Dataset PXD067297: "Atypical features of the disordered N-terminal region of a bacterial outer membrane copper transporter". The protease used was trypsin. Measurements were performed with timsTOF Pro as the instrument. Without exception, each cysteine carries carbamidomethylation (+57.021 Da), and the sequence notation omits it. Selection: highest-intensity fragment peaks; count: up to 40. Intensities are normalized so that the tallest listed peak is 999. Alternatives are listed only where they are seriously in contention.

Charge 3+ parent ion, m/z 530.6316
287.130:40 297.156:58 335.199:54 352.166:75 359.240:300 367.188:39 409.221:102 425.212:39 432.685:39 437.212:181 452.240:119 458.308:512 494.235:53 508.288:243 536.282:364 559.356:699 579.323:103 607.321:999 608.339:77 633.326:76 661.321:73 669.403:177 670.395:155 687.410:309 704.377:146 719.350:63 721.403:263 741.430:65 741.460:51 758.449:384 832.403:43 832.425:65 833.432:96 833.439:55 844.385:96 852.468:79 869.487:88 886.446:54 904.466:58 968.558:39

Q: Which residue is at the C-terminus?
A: R = arginine.

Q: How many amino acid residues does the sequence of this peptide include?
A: Length: 15 residues.

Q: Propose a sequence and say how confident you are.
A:
  AIDHVAPQAQTVALR, probability 0.99

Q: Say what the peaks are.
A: b6 at 607.321; y5 at 559.356; y4 at 458.308; y7 at 758.449; b5 at 536.282; y6 at 687.410; y3 at 359.240; a5 at 508.288; b4 at 437.212; y6-H2O at 669.403; y6-NH3 at 670.395; b7 at 704.377; b9^2 at 452.240; a6 at 579.323; a4 at 409.221; y8-NH3 at 869.487; y7-NH3 at 741.430; b8 at 832.425; APQ internal at 297.156; b9-NH3 at 886.446; PQAQ internal at 425.212

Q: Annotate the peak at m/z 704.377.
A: m/z 704.377 corresponds to b7, i.e. the first 7 residues (AIDHVAP), charge 1+.

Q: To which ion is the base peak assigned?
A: The ion at m/z 607.321 is b6, corresponding to the first 6 residues (AIDHVA), charge 1+.

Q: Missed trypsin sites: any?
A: Missed sites: 0.

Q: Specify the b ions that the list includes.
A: b4, b5, b6, b7, b8 and b9.